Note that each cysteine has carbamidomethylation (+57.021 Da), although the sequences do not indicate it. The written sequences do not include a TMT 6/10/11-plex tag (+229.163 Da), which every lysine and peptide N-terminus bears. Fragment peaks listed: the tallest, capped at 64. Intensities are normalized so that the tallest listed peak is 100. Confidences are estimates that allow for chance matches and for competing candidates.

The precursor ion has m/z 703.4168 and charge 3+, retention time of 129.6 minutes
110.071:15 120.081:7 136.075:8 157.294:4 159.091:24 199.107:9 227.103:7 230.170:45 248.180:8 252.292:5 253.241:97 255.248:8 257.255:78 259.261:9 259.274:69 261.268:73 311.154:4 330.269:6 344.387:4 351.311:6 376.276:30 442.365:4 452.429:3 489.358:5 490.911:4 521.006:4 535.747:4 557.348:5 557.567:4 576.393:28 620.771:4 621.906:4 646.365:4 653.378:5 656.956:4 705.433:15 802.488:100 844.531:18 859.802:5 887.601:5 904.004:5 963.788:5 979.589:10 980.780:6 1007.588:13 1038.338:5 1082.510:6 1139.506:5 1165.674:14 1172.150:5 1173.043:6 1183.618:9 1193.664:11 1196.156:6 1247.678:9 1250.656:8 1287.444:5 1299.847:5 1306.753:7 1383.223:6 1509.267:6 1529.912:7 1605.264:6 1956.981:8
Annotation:
- Imm-Y, 136.075
- Imm-W, 159.091
- intact tag, 230.170
- y1, 376.276
- y2, 489.358
- y3, 576.393
- y4, 705.433
- y5, 802.488
- b3, 844.531
- a4, 979.589
- b4, 1007.588
- a5, 1165.674
- b5, 1193.664
- y8-NH3, 1247.678
- b6, 1306.753
Likeliest peptide: KQEYWIPESIK, near certain, 99%
Modifications: only the fixed ones; Chemical formula: C91[13C]12H161N18[15N]3O25; Monoisotopic mass: 2107.2286 Da; Precursor mass error: -0.0 ppm; Intensity explained: 37%; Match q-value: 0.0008; Protein: Calcium/calmodulin-dependent protein kinase type IV (MGAL_10B034650, A0A8B6F0Y2); Residues: 5-15; Organism: Mytilus galloprovincialis

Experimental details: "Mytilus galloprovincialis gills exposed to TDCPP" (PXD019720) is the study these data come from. The sample was taken from Mytilus galloprovincialis. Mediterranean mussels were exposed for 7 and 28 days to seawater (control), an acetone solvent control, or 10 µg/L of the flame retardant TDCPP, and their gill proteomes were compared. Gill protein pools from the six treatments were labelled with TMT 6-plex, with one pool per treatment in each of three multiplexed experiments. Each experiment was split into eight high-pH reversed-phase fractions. Recorded for this sample: run type: fraction series; material: gills; mixed conditions: control, solvent control (acetone) and TDCPP 10 µg/L at 7 and 28 days; extract: high pH reversed-phase peptide fraction; fraction: fraction 6. Digestion was done with trypsin. Data were collected on LTQ Orbitrap Elite.